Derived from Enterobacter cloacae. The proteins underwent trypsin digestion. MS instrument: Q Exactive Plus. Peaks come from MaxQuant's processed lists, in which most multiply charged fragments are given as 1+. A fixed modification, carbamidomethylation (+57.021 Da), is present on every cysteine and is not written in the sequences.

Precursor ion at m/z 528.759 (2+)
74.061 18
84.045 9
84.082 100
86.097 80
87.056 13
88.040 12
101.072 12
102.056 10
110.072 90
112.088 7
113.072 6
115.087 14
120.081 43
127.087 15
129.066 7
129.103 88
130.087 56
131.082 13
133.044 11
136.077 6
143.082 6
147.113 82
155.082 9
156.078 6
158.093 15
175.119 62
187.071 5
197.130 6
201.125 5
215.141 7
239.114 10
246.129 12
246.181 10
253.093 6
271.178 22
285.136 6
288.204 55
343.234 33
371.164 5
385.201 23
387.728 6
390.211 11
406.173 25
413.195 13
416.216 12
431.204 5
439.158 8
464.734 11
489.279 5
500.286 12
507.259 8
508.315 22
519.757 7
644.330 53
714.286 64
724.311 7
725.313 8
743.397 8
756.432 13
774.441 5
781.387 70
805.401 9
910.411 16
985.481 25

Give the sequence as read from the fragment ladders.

The precursor appears at m/z 528.759 with charge 2+; its neutral mass is 1055.503 Da.

y series from the C-terminal end, starting value H2O + H+ (19.018):
y1 147.113: +128.095 = K
y2 246.181: +99.068 = V
y3 343.234: +97.053 = P
y 644.330: +301.096 = maybe D + W; order not shown
y 781.387: +137.057 = H
y 985.481: +204.094 = maybe F + G; order not shown
What remains between the final y ion and the whole peptide (MH+)? 71.03 = A

From the N-terminus, the b series, with one proton (1.007) as its origin:
b 129.066: +128.059 = maybe Q, or A + G; order not shown
b 413.195: +284.129 = maybe F + H; order not shown
b 714.286: +301.091 = maybe D + W; order not shown
b 910.411: +196.125 = maybe P + V; order not shown
From the last b ion to the whole peptide (MH+ - H2O): 128.09 = K

b 129.066 plus y 985.481 differs from the neutral mass plus two protons by 57.03 = G
b 129.066 plus y 781.387 differs from the neutral mass plus two protons by 147.07 = F

From these steps alone: AGFH[301.091 Da]PVK.

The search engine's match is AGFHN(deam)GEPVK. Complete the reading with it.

301.091: N(deam)GE, 301.091 by calculation
Its calculated mass is 1055.504 Da, and the precursor gives 1055.503.

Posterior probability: 90%
What each peak is:
ion	m/z
y1	147.113
y2	246.181
y3	343.234
y6	644.330
y7	781.387
y8^2+	464.734
y9	985.481
b2	129.066
b4	413.195
b7	714.286
b8^2+	406.173
b9	910.411
y1-H2O	129.103
y1-NH3	130.087
a2	101.072
a4	385.201
prec-H2O^2+	519.757
internal GE	187.071
internal PV	197.130
internal HN(deam)	253.093
internal FH	285.136
internal HN(deam)GE	439.158
immonium E-H2O	84.045
immonium K-NH3	84.082
immonium E	102.056
immonium H	110.072
immonium F	120.081